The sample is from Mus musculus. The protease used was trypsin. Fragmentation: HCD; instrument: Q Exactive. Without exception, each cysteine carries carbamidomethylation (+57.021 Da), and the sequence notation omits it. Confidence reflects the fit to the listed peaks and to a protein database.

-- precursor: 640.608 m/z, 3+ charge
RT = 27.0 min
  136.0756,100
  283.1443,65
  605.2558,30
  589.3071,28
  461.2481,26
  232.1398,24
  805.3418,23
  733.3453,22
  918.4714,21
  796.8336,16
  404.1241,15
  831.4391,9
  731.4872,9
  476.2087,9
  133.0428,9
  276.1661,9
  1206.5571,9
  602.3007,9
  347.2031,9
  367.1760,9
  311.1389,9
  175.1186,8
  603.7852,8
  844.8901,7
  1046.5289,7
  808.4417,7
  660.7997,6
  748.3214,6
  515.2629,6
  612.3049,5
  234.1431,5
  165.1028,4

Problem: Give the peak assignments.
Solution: 175.1186 = y1 | 276.1661 = y2 | 347.2031 = y3 | 461.2481 = y4 | 589.3071 = y5 | 831.4391 = y6 | 918.4714 = y7 | 1046.5289 = y8 | 1206.5571 = y9 | 603.7852 = y9++ | 660.7997 = y10++ | 805.3418 = y12++ | 311.1389 = b2 | 165.1028 = y3-H2O++ | 515.2629 = y8-NH3++ | 796.8336 = y12-NH3++ | 283.1443 = a2 | 404.1241 = internal-CEN | 133.0428 = immonium C(cam) | 136.0756 = immonium Y

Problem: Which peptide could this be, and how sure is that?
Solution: {"YFCENCQSK(gg)QNATR": "almost certain"}

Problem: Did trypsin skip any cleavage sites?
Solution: No missed cleavages.

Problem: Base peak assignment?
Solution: What appears at m/z 136.0756 is immonium Y, namely the immonium ion of tyrosine.

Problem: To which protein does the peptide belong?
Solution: Ubiquitin carboxyl-terminal hydrolase 48 (Usp48, Q3V0C5), residues 268 to 281.

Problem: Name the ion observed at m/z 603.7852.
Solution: m/z 603.7852 = y9++; the last 9 residues (CQSKQNATR), charge 2+.